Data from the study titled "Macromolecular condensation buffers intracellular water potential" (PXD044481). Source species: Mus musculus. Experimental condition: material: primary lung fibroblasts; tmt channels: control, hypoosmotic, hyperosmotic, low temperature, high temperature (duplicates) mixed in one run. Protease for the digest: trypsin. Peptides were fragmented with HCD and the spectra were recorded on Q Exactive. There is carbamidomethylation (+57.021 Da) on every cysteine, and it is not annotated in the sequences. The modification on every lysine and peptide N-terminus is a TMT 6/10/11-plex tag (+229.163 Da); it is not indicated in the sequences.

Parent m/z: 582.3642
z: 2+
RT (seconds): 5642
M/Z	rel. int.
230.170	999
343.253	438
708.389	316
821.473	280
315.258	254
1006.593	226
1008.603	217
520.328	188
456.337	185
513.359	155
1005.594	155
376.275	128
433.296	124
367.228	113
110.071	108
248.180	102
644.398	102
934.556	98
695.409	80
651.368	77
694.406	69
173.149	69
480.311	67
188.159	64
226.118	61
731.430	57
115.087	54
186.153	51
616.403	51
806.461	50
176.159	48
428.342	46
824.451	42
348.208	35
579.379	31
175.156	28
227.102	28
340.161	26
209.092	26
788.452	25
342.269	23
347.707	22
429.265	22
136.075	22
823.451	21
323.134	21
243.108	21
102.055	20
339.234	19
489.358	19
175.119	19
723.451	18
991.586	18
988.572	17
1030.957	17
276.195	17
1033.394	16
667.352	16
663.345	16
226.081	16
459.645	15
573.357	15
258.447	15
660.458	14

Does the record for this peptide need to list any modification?
No modifications to list.

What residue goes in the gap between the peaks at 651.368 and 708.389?
Peak-to-peak difference 57.021; matches glycine (G), residue mass 57.021.

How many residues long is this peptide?
Length: 7 residues.

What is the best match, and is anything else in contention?
LLGMSGK
Probability: 0.99

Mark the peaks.
y1	376.275
y2	433.296
y3	520.328
y4	651.368
y5	708.389
y6	821.473
b1	343.253
b2	456.337
b3	513.359
b4	644.398
b5	731.430
b6	788.452
a1	315.258
a2	428.342
a4	616.403
parent-H2O²⁺	573.357
intact tag	230.170

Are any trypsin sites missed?
No.

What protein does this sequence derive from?
Nucleophosmin (Npm1, Q61937), residues 135 to 141.

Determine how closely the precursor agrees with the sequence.
Expected m/z 582.3648; deviation -1.0 ppm.